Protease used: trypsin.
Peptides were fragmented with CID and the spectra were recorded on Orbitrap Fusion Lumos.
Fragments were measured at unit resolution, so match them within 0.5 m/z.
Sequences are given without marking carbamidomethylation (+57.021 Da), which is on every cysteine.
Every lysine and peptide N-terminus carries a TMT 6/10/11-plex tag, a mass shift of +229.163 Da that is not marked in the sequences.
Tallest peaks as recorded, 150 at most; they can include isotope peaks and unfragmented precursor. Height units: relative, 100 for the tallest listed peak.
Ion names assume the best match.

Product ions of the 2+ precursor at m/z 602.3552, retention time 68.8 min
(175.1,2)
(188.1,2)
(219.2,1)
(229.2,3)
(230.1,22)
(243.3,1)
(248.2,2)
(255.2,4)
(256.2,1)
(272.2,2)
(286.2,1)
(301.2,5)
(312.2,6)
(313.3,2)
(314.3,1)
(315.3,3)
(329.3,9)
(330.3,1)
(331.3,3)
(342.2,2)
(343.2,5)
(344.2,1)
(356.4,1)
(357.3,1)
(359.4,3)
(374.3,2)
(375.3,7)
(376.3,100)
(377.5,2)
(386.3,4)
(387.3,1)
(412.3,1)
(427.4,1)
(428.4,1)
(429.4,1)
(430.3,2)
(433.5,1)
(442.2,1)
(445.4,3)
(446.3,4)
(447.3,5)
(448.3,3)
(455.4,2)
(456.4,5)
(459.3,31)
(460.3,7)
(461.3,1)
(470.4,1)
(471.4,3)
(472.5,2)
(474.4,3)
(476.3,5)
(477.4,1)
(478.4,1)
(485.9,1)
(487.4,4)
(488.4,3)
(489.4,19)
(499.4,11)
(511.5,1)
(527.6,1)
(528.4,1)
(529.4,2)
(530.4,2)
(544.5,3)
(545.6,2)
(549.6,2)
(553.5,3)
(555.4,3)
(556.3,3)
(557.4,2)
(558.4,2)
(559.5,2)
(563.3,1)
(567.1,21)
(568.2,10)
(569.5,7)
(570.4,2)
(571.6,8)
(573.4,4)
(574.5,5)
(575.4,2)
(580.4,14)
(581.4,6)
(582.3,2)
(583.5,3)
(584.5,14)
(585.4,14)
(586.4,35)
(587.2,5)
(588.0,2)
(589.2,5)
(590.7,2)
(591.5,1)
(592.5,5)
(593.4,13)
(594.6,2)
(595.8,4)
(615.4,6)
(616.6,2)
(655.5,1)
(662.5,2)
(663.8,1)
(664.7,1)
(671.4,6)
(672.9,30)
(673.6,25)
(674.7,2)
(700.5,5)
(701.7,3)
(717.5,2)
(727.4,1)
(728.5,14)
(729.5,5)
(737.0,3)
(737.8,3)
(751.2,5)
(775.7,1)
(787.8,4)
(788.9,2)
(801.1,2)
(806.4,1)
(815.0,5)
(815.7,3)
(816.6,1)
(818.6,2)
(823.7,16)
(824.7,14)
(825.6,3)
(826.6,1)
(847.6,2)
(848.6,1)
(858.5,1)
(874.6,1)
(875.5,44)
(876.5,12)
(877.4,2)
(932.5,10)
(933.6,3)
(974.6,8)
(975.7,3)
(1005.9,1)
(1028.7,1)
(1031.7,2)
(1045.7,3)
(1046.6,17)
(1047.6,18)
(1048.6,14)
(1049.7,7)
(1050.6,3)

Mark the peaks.
y2-NH3 = 255.2, a1 = 301.2, y3-NH3 = 312.2, b1 or y3 = 329.3, b2 = 386.3, b2 isotope = 387.3, a3 = 459.3, y4 = 476.3, y4 isotope = 477.4, b3 = 487.4, precursor-H2O(2+) = 593.4, b4 = 615.4, b4 isotope = 616.6, y6 = 717.5, b5 = 728.5, b5 isotope = 729.5, y8 = 875.5, y8 isotope = 876.5, b7 = 932.5, b7 isotope = 933.6

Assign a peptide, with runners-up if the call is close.
VGTQLFGPR (0.99)